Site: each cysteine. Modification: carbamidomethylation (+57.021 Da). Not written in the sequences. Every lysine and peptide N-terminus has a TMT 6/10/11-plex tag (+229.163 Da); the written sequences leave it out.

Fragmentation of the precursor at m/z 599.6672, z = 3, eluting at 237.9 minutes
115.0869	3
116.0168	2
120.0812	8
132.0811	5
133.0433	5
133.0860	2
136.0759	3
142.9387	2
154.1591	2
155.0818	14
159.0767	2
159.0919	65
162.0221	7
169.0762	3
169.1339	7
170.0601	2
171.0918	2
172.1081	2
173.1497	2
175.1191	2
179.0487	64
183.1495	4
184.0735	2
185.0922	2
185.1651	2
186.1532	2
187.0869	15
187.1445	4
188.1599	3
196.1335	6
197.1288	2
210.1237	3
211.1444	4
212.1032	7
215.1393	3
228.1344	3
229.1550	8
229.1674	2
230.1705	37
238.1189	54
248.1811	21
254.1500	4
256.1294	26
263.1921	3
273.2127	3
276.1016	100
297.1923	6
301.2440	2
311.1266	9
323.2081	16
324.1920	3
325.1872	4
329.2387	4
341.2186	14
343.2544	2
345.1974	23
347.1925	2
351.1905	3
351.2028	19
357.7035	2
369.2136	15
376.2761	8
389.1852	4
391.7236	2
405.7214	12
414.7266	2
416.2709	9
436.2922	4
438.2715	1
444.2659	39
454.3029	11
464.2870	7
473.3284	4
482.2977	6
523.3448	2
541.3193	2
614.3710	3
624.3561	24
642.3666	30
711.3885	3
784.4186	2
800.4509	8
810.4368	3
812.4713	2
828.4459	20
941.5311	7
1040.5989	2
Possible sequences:
1) DVPTWLVPGTILPC, 0.99
Mods: only the fixed ones
Formula: C81[13C]4H134N17[15N]O22S
Explained intensity: 68%
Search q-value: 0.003
Observed mass: 1795.980 Da
Termini: one end was not made by the enzyme
Explained peaks:
y2 276.1016
immonium W 159.0919
y1 179.0487
internal PGT-H2O 238.1189
b2 444.2659
tag ion 230.1705
b4 642.3666
internal PGT 256.1294
b4-H2O 624.3561
b1 345.1974
b5 828.4459
internal PGTI 369.2136
internal PG 155.0818
a2 416.2709
a5 800.4509
b6 941.5311
internal VP-CO 169.1339
internal PGTIL 482.2977
immonium C(cam) 133.0433
internal LP-CO 183.1495
internal LP 211.1444
internal TI-CO 187.1445
y3 389.1852
internal VPG 254.1500
a4 614.3710
b5-H2O 810.4368
internal TI 215.1393
b7 1040.5989
internal GT 159.0767
b3 541.3193
internal VP 197.1288

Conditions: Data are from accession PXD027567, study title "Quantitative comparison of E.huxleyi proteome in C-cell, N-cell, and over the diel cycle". Sample from Emiliania huxleyi. Peptides were produced with trypsin as the protease. MS instrument: Q Exactive HF | fragmentation: HCD.